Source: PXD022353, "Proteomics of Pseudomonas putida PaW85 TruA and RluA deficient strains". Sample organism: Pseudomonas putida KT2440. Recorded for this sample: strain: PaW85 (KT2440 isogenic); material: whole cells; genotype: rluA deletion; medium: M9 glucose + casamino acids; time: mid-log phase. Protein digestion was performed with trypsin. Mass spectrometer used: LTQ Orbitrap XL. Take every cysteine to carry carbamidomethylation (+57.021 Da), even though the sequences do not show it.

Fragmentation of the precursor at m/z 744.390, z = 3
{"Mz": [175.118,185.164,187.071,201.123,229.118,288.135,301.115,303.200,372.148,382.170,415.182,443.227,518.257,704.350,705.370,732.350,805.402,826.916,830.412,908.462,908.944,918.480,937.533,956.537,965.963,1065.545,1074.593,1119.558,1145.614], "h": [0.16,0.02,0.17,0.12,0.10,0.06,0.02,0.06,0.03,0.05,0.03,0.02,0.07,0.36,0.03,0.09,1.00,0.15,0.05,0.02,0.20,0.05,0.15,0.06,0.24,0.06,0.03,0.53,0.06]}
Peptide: GGADAVSLINTINSITSVDLDR
Estimated confidence: 90%
Not ruled out: nothing close
Mods: none | Chemical formula: C93H159N27O36 | Theoretical neutral mass: 2230.1441 Da | Intensity explained: 65% | Organism: Pseudomonas putida | Neutral mass: 2230.148 Da | Stretches of unproven order: G1-D4, V6-I12, N13-S14, S17-V18, D19-D21
Peak annotations: 175.12 = y1 | 518.26 = y4 | 704.35 = y6 | 805.40 = y7 | 918.48 = y8 | 1119.56 = y10 | 301.12 = b4 | 372.15 = b5 | 187.07 = internal AD | 201.12 = internal SL | 229.12 = internal DL